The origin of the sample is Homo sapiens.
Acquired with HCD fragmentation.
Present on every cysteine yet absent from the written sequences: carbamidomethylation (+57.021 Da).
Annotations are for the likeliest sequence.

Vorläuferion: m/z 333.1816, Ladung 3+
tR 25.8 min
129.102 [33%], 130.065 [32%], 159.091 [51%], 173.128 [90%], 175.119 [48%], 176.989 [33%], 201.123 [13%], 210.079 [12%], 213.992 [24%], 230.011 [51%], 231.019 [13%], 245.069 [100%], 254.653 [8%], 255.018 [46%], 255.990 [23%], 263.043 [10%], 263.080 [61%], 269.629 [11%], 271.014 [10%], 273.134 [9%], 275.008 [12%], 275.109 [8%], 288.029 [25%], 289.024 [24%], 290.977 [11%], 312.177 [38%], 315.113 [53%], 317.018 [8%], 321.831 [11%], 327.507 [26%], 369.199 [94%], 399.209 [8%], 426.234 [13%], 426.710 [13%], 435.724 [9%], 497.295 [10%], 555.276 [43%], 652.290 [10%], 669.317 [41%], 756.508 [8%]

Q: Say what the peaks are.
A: 175.119 y1; 312.177 y2; 369.199 y3; 555.276 y4; 669.317 y5; 269.629 y4-NH3++; 652.290 y5-NH3; 426.710 y7-NH3++; 426.234 b4-NH3; 327.507 precursor-NH3+++; 159.091 imm. W

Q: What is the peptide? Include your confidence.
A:
- KSLNWGHR (99%)

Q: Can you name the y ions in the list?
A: y1, y2, y3, y4 and y5.